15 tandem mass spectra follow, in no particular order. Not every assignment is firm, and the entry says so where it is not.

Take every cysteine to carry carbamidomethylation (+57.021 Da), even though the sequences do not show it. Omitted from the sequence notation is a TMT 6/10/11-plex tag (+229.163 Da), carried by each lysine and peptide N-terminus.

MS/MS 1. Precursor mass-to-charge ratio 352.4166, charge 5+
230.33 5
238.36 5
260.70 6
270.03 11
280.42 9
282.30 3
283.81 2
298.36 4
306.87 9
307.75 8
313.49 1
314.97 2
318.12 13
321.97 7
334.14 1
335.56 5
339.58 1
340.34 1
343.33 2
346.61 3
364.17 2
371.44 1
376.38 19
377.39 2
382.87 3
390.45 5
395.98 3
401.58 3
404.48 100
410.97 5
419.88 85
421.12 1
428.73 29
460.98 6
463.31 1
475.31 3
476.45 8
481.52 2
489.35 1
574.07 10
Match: RNGLHLPEHVK
How sure: very strong
Next best: none close
Mods: only the fixed ones | Formula: C73[13C]8H134N22[15N]2O19 | Monoisotopic mass: 1757.0466 Da | Error: +0.0 ppm | Share of listed intensity explained: 79% | Bonds covered: 5 of 10 | Protein match: Neurolysin, mitochondrial (Nln, Q91YP2) | Residues the ladder does not order: R1-H5, P7-E8
Peak annotations: 376.38 (y1 +K), 475.31 (y2 +V), 306.87 (y3++ +H), 419.88 (y5++ +PE), 280.42 (y5+++), 476.45 (y6++ +L), 318.12 (y6+++), 404.48 (b5++), 270.03 (b5+++), 460.98 (b6++ +L), 574.07 (b8++ +PE), 428.73 (b9+++ +H), 377.39 (y1 isotope)

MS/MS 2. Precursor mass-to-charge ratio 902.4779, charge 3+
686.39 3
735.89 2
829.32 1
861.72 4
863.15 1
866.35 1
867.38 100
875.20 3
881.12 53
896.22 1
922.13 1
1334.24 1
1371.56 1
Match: QM[Oxidation]AGTEGEGEVPVLVTSENRK
How sure: weak
Next best: none close
Peak annotations: 1371.56 (y10), 686.39 (y10++)

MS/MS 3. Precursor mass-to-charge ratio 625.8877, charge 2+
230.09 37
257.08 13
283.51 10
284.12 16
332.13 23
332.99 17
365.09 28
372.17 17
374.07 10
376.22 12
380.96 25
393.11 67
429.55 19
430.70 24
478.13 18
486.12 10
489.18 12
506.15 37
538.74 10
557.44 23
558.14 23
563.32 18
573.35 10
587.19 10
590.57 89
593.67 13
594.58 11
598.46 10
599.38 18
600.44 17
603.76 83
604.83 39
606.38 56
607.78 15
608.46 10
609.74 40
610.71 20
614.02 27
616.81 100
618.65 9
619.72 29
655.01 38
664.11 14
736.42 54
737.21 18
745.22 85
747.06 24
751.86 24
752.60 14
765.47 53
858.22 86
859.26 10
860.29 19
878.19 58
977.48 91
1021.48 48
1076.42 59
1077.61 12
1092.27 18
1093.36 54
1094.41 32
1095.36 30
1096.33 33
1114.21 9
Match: YIGTTIVVR
How sure: very strong
Next best: none close
Mods: only the fixed ones | Formula: C55[13C]4H100N13[15N]O15 | Monoisotopic mass: 1249.7597 Da | Error: +0.9 ppm | Share of listed intensity explained: 38% | Bonds covered: 8 of 8 | Protein match: Repulsive guidance molecule A (Rgma, Q6PCX7) | Residues the ladder does not order: none
Peak annotations: 486.12 (y4), 587.19 (y5 +T), 745.22 (y7 +GT), 858.22 (y8 +I), 429.55 (y8++), 393.11 (b1 +Y), 506.15 (b2 +I), 563.32 (b3 +G), 664.11 (b4 +T), 878.19 (b6 +TI), 977.48 (b7 +V), 1076.42 (b8 +V), 860.29 (b6-H2O), 365.09 (a1), 478.13 (a2), 616.81 (precursor-H2O++), 859.26 (y8 isotope), 1077.61 (b8 isotope)

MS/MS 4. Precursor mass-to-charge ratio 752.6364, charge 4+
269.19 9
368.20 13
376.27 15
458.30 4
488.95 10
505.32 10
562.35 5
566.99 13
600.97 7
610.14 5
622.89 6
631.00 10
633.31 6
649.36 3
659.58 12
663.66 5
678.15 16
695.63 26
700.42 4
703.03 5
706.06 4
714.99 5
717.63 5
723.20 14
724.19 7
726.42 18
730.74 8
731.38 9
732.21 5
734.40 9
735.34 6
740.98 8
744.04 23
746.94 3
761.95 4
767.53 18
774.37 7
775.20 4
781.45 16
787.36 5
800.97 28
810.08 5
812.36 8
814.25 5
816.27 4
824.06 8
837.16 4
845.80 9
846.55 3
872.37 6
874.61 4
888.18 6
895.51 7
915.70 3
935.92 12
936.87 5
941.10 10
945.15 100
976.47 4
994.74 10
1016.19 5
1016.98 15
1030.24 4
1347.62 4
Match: EVQDITSSEVETAEQRPTESWK
How sure: very strong
Next best: none close
Mods: only the fixed ones | Formula: C123[13C]8H209N31[15N]2O47 | Monoisotopic mass: 3006.5188 Da | Error: -0.8 ppm | Share of listed intensity explained: 34% | Bonds covered: 13 of 21 | Protein match: Phostensin (Ppp1r18, Q8BQ30) | Residues the ladder does not order: E1-V2, Q3-I5, T6-E9, P17-E19
Peak annotations: 376.27 (y1 +K), 562.35 (y2 +W), 649.36 (y3 +S), 976.47 (y6 +PTE), 488.95 (y6++), 566.99 (y7++ +R), 631.00 (y8++ +Q), 695.63 (y9++ +E), 781.45 (y11++ +TA), 845.80 (y12++ +E), 895.51 (y13++ +V), 458.30 (b2 +EV), 814.25 (b5 +QDI), 659.58 (b10++), 774.37 (b12++ +ET), 810.08 (b13++ +A), 874.61 (b14++ +E), 1016.98 (b16++ +QR), 994.74 (y15-H2O++), 714.99 (b11-H2O++), 800.97 (b13-H2O++)

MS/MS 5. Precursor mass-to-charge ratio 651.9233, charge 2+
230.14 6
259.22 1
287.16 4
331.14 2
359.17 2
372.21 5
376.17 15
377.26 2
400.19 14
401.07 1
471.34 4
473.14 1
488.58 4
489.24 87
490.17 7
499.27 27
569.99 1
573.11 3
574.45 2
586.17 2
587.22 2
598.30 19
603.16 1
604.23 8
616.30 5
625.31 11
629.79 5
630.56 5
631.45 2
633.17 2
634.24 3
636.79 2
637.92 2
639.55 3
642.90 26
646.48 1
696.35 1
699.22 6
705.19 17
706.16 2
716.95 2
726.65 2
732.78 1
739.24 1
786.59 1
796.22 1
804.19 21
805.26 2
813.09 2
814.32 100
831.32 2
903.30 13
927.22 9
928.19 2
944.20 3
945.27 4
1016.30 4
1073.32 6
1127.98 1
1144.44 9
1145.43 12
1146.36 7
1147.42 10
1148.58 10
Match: GLVVTDIK
How sure: very strong
Next best: none close
Mods: only the fixed ones | Formula: C54[13C]8H109N11[15N]2O16 | Monoisotopic mass: 1301.8324 Da | Error: -0.3 ppm | Share of listed intensity explained: 72% | Bonds covered: 7 of 7 | Protein match: Chitinase domain-containing protein 1 (Chid1, Q922Q9) | Residues the ladder does not order: none
Peak annotations: 376.17 (y1 +K), 489.24 (y2 +I), 604.23 (y3 +D), 705.19 (y4 +T), 804.19 (y5 +V), 903.30 (y6 +V), 287.16 (b1 +G), 400.19 (b2 +L), 499.27 (b3 +V), 598.30 (b4 +V), 699.22 (b5 +T), 814.32 (b6 +D), 927.22 (b7 +I), 359.17 (y1-NH3), 372.21 (a2), 642.90 (precursor-H2O++), 377.26 (y1 isotope), 401.07 (b2 isotope), 490.17 (y2 isotope), 706.16 (y4 isotope), 805.26 (y5 isotope), 928.19 (b7 isotope)

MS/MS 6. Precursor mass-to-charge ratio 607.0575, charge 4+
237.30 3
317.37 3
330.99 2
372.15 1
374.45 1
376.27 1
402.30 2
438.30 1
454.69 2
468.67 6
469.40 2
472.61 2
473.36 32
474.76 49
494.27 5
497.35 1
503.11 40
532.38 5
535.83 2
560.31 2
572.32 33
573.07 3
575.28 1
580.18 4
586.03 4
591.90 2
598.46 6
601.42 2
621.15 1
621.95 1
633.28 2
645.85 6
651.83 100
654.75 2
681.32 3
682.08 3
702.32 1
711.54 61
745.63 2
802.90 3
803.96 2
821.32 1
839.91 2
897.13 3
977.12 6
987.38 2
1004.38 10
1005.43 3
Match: VACTCDQKPCNCPK
How sure: very strong
Next best: none close
Mods: only the fixed ones | Formula: C91[13C]12H172N25[15N]3O30S4 | Monoisotopic mass: 2424.1991 Da | Error: +0.8 ppm | Share of listed intensity explained: 41% | Bonds covered: 6 of 13 | Protein match: Glutamate decarboxylase 2 (Gad2, P48320) | Residues the ladder does not order: V1-C5, D6-Q7, P9-C10, P13-K14
Peak annotations: 473.36 (y2 +PK), 237.30 (y2++), 633.28 (y3 +C), 317.37 (y3++), 1004.38 (y6 +PCN), 503.11 (y6++), 681.32 (y7++ +K), 802.90 (y9++ +DQ), 711.54 (b8++), 839.91 (b10++ +PC), 897.13 (b11++ +N), 977.12 (b12++ +C), 532.38 (a3), 1005.43 (y6 isotope)

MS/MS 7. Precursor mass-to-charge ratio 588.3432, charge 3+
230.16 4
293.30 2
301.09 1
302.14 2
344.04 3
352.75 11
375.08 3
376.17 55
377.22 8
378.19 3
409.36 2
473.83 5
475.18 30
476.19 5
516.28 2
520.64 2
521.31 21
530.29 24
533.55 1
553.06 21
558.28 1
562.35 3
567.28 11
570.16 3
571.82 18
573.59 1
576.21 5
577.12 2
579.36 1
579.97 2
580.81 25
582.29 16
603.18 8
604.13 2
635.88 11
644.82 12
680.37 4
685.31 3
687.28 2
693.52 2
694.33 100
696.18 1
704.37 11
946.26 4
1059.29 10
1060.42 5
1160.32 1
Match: ILNCDTITQVK
How sure: very strong
Next best: none close
Mods: only the fixed ones | Formula: C71[13C]8H137N17[15N]2O23S | Monoisotopic mass: 1762.0065 Da | Error: +0.7 ppm | Share of listed intensity explained: 88% | Bonds covered: 6 of 10 | Protein match: Plexin-A4 (Plxna4, Q80UG2) | Residues the ladder does not order: I1-N3, C4-T6
Peak annotations: 376.17 (y1 +K), 475.18 (y2 +V), 603.18 (y3 +Q), 302.14 (y3++), 704.37 (y4 +T), 352.75 (y4++), 570.16 (b3 +ILN), 946.26 (b6 +CDT), 473.83 (b6++), 1059.29 (b7 +I), 530.29 (b7++), 580.81 (b8++ +T), 644.82 (b9++ +Q), 694.33 (b10++ +V), 687.28 (y4-NH3), 553.06 (b3-NH3), 521.31 (b7-H2O++), 571.82 (b8-H2O++), 635.88 (b9-H2O++), 685.31 (b10-H2O++), 582.29 (precursor-H2O+++), 377.22 (y1 isotope), 476.19 (y2 isotope), 604.13 (y3 isotope), 1060.42 (b7 isotope)

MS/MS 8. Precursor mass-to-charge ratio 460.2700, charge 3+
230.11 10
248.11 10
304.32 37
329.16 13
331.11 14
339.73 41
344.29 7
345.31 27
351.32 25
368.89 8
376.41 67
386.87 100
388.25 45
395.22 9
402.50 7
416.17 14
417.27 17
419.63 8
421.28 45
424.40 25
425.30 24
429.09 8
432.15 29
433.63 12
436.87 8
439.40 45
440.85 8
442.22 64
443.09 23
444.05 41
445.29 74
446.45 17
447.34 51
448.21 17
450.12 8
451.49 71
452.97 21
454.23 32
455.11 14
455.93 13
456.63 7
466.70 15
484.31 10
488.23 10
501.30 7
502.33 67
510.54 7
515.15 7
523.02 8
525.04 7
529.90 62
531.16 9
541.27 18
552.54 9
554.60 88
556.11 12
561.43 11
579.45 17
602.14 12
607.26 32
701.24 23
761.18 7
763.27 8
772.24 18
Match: MVAAVACAK
How sure: very strong
Next best: none close
Mods: only the fixed ones | Formula: C54[13C]8H109N13[15N]2O15S2 | Monoisotopic mass: 1377.7878 Da | Error: +0.3 ppm | Share of listed intensity explained: 35% | Bonds covered: 6 of 8 | Protein match: Methylcrotonoyl-CoA carboxylase beta chain, mitochondrial (Mccc2, Q3ULD5) | Residues the ladder does not order: M1-A3
Peak annotations: 376.41 (y1 +K), 447.34 (y2 +A), 607.26 (y3 +C), 304.32 (y3++), 339.73 (y4++ +A), 531.16 (b3 +MVA), 602.14 (b4 +A), 701.24 (b5 +V), 351.32 (b5++), 772.24 (b6 +A), 386.87 (b6++), 466.70 (b7++ +C), 502.33 (b8++ +A), 454.23 (precursor-H2O+++), 448.21 (y2 isotope)

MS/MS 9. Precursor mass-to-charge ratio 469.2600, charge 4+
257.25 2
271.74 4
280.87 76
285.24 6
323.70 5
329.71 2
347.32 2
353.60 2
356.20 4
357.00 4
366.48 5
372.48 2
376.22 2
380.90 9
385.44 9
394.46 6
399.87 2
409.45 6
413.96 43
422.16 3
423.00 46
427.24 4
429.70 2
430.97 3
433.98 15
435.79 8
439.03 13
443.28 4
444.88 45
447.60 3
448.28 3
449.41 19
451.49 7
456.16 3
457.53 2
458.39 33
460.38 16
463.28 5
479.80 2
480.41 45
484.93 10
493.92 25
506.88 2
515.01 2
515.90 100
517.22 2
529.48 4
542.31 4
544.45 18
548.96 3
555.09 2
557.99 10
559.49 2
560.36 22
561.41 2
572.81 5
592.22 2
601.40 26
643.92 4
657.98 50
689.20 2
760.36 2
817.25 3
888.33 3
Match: TWGDAGAAAGGGIPSK
How sure: very strong
Next best: none close
Mods: only the fixed ones | Formula: C77[13C]8H134N20[15N]2O25 | Monoisotopic mass: 1873.0100 Da | Error: +0.5 ppm | Share of listed intensity explained: 72% | Bonds covered: 10 of 15 | Protein match: cAMP-dependent protein kinase type II-beta regulatory subunit (Prkar2b, P31324) | Residues the ladder does not order: T1-A5, S15-K16
Peak annotations: 463.28 (y2 +SK), 560.36 (y3 +P), 280.87 (y3++), 423.00 (y7++), 458.39 (y8++ +A), 493.92 (y9++ +A), 529.48 (y10++ +A), 557.99 (y11++ +G), 760.36 (b5), 380.90 (b5++), 888.33 (b7 +GA), 444.88 (b7++), 480.41 (b8++ +A), 515.90 (b9++ +A), 544.45 (b10++ +G), 572.81 (b11++ +G), 601.40 (b12++ +G), 657.98 (b13++ +I), 542.31 (y3-H2O), 449.41 (y8-H2O++), 484.93 (y9-H2O++), 561.41 (y3 isotope)

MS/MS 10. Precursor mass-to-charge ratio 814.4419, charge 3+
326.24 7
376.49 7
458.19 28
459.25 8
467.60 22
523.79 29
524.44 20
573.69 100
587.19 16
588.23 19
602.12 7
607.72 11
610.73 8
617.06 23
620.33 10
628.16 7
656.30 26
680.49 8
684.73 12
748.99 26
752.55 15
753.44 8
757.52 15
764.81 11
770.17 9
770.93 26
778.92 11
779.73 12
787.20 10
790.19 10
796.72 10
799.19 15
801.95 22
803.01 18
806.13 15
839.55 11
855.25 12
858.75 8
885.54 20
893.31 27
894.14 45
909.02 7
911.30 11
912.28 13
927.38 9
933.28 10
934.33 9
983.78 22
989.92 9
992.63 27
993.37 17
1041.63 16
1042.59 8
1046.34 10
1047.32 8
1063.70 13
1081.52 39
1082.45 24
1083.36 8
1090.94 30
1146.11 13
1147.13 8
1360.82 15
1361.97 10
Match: DYVVQVIVSQPVQTPTPVEN
How sure: strong
Next best: none close
Mods: only the fixed ones | Formula: C107[13C]4H178N25[15N]O35 | Monoisotopic mass: 2440.3052 Da | Error: -0.6 ppm | Share of listed intensity explained: 35% | Bonds covered: 7 of 19 | Protein match: Ubiquitin domain-containing protein 2 (Ubtd2, Q6PGH0) | Residues the ladder does not order: D1-V8, S9-Q10, P11-V12, P15-T16, P17-V18, E19-N20
Peak annotations: 458.19 (y4), 656.30 (y6 +PT), 757.52 (y7 +T), 885.54 (y8 +Q), 1081.52 (y10 +PV), 573.69 (b8++), 1360.82 (b10 +SQ), 778.92 (b12++ +PV), 992.63 (b16++), 1090.94 (b18++ +PV), 909.02 (y17-H2O++), 933.28 (b15-H2O++ or b6), 459.25 (y4 isotope), 1082.45 (y10 isotope), 1361.97 (b10 isotope)

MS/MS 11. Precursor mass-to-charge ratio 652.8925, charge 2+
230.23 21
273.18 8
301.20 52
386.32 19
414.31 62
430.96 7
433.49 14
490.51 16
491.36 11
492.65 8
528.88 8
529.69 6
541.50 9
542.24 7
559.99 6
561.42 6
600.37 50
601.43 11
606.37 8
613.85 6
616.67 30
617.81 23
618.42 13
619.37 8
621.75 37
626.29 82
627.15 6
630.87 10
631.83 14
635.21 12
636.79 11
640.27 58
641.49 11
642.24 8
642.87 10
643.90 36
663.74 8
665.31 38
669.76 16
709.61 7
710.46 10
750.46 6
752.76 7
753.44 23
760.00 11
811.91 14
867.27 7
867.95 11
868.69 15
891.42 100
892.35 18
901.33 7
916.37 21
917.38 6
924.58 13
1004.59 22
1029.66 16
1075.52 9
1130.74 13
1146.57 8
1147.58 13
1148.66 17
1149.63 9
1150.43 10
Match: AIPEIYLTR
How sure: very strong
Next best: none close
Mods: only the fixed ones | Formula: C58[13C]4H102N13[15N]O16 | Monoisotopic mass: 1303.7703 Da | Error: +0.1 ppm | Share of listed intensity explained: 42% | Bonds covered: 7 of 8 | Residues the ladder does not order: P3-E4
Peak annotations: 665.31 (y5), 891.42 (y7 +PE), 1004.59 (y8 +I), 301.20 (b1 +A), 414.31 (b2 +I), 640.27 (b4 +PE), 753.44 (b5 +I), 916.37 (b6 +Y), 1029.66 (b7 +L), 1130.74 (b8 +T), 273.18 (a1), 386.32 (a2), 643.90 (precursor-H2O++), 892.35 (y7 isotope), 917.38 (b6 isotope)

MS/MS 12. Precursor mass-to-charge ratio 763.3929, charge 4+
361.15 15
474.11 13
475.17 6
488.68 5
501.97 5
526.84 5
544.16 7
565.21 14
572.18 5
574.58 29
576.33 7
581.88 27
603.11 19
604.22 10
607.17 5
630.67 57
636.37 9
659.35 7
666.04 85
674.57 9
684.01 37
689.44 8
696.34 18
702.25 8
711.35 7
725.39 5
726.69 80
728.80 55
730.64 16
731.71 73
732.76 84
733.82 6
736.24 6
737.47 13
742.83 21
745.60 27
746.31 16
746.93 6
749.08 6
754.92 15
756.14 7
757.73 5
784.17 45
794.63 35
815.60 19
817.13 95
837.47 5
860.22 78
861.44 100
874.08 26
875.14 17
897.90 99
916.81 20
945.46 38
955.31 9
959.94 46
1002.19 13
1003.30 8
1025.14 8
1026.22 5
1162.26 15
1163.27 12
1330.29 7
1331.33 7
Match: RGALHPQTILFPCPACQGDVELGER
How sure: very strong
Next best: none close
Mods: only the fixed ones | Formula: C129[13C]4H213N38[15N]O39S2 | Monoisotopic mass: 3049.5429 Da | Error: -0.1 ppm | Share of listed intensity explained: 42% | Bonds covered: 11 of 24 | Protein match: Tripartite motif-containing protein 46 (Trim46, Q7TNM2) | Residues the ladder does not order: R1-F11, P14-A15, G23-R25
Peak annotations: 361.15 (y3 +GER), 474.11 (y4 +L), 603.11 (y5 +E), 702.25 (y6 +V), 817.13 (y7 +D), 874.08 (y8 +G), 1002.19 (y9 +Q), 1162.26 (y10 +C), 581.88 (y10++), 1330.29 (y12 +PA), 666.04 (y12++), 745.60 (y13++ +C), 794.63 (y14++ +P), 732.76 (b11++), 945.46 (b15++), 1025.14 (b16++ +C), 736.24 (a5), 861.44 (b6 or b13++), 875.14 (y8 isotope), 1003.30 (y9 isotope), 1163.27 (y10 isotope)

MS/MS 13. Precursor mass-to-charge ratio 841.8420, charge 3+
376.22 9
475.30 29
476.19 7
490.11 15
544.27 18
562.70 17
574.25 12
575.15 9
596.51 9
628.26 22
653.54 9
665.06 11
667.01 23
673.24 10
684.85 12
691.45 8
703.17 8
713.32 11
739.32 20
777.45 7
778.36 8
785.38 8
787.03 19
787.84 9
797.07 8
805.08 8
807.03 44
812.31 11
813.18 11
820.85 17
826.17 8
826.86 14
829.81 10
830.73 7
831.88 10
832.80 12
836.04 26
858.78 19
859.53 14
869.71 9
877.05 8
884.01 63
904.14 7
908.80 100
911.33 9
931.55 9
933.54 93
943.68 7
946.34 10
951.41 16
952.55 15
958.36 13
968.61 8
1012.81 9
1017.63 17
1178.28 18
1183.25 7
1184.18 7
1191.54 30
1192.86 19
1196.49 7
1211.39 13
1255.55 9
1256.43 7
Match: VILALVLPFHPYVENVGGK
How sure: very strong
Next best: none close
Mods: only the fixed ones | Formula: C116[13C]8H197N25[15N]2O28 | Monoisotopic mass: 2522.5030 Da | Error: +0.4 ppm | Share of listed intensity explained: 39% | Bonds covered: 9 of 18 | Protein match: Protein-L-histidine N-pros-methyltransferase (Mettl9, Q9EPL4) | Residues the ladder does not order: V1-L5, P8-F9, P11-Y12, V13-E14, N15-V16
Peak annotations: 376.22 (y1 +K), 490.11 (y3 +GG), 703.17 (y5 +NV), 931.55 (y7 +VE), 1191.54 (y9 +PY), 596.51 (y9++), 665.06 (y10++ +H), 787.03 (y12++ +PF), 562.70 (y13+++ +L), 739.32 (b5), 951.41 (b7 +VL), 667.01 (b10++ +PFH), 797.07 (b12++ +PY), 911.33 (b14++ +VE), 1017.63 (b16++ +NV), 884.01 (y14-H2O++), 933.54 (b7-H2O), 836.04 (precursor-H2O+++)

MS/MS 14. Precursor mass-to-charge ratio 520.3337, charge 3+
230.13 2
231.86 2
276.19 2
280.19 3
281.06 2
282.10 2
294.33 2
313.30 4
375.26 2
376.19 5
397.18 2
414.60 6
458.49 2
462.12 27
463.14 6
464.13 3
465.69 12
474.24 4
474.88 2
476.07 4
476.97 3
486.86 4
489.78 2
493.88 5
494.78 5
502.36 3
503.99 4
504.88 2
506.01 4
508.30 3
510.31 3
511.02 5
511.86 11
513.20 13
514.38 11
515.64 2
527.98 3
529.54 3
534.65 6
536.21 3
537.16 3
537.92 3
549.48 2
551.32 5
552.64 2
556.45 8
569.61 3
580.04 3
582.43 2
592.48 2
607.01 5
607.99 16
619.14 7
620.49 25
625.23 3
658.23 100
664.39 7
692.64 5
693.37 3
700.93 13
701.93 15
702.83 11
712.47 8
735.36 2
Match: KLQCLLLGR
How sure: strong
Next best: none close
Mods: only the fixed ones | Formula: C64[13C]8H129N17[15N]2O16S | Monoisotopic mass: 1557.9794 Da | Error: -0.1 ppm | Share of listed intensity explained: 4% | Bonds covered: 1 of 8 | Protein match: Volume-regulated anion channel subunit LRRC8B (Lrrc8b, Q5DU41) | Residues the ladder does not order: K1-L6, L7-R9
Peak annotations: 607.99 (b6++)

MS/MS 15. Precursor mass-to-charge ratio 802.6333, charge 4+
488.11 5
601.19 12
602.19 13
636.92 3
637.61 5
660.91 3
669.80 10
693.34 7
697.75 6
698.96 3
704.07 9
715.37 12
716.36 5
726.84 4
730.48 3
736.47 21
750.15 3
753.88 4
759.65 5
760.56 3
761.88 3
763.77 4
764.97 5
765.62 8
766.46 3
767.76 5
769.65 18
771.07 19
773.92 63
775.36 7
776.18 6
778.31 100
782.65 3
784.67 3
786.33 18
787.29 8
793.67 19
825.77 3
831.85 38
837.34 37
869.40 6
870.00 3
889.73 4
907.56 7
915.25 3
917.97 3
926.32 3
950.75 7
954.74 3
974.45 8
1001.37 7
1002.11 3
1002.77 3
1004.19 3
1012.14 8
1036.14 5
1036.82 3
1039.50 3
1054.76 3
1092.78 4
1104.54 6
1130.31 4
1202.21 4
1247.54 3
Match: TGGSS[Phospho]PEVLHRPFGCDAESQALNEAIR
How sure: moderate
Next best: TGGS[Phospho]SPEVLHRPFGCDAESQALNEAIR (very weak); T[Phospho]GGSSPEVLHRPFGCDAESQALNEAIR (very weak)
The peaks do not settle the modification site.
Protein match: Tyrosine-protein kinase ABL2 (Abl2, Q4JIM5)
Peak annotations for the leading candidate: 488.11 (y4), 602.19 (y5 +N), 715.37 (y6 +L), 786.33 (y7 +A), 1001.37 (y9 +SQ), 837.34 (y22+++), 669.80 (b16+++), 736.47 (b18+++ +AE), 926.32 (b8-H3PO4), 601.19 (b5-H3PO4 or y11++), 831.85 (b21+++ or y15-H2O++), 778.31 (precursor-H3PO4++++), 716.36 (y6 isotope), 787.29 (y7 isotope)

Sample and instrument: Derived from Mus musculus. The proteins underwent trypsin digestion. Precursor fragmentation: CID. Fragment masses are of low resolution, good to about 0.5 m/z.